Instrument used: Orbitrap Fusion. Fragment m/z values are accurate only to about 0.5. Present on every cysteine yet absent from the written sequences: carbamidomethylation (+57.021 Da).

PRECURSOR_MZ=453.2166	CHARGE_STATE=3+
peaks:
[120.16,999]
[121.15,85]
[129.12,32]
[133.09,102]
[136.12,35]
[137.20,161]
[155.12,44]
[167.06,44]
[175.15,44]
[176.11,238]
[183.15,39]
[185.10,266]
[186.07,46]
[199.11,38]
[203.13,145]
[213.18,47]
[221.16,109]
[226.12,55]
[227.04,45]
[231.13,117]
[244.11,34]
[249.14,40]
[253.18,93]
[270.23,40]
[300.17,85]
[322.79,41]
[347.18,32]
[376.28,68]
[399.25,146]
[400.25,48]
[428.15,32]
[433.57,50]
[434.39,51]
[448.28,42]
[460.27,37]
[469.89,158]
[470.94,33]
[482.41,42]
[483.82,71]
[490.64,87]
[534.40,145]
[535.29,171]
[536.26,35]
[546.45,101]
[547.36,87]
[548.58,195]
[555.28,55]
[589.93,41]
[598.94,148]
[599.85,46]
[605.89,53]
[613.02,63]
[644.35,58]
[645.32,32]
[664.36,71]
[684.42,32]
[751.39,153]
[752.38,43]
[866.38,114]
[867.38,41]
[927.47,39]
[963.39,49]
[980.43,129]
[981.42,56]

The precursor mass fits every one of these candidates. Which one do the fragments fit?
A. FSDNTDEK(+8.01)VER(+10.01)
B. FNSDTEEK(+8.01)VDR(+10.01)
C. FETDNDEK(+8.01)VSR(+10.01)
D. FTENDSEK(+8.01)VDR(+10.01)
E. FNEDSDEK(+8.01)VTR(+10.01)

FTENDSEK(+8.01)VDR(+10.01), option D. For the b and y ions, the match counts are 2 for A, 7 for B, 9 for C, 14 for D and 5 for E.

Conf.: 0.99
What each peak is: 120.16 [immonium F] | 167.06 [y1-H2O] | 185.10 [y1] | 221.16 [a2] | 231.13 [b2-H2O] | 249.14 [b2] | 300.17 [y2] | 376.28 [y6(2+)] | 399.25 [y3] | 400.25 [y3+i] | 490.64 [y8(2+)] | 535.29 [y4] | 536.26 [y4+i] | 546.45 [y9-H2O(2+)] | 555.28 [y9(2+)] | 605.89 [y10(2+)] | 664.36 [y5] | 751.39 [y6] | 752.38 [y6+i] | 866.38 [y7] | 867.38 [y7+i] | 963.39 [y8-NH3] | 980.43 [y8] | 981.42 [y8+i]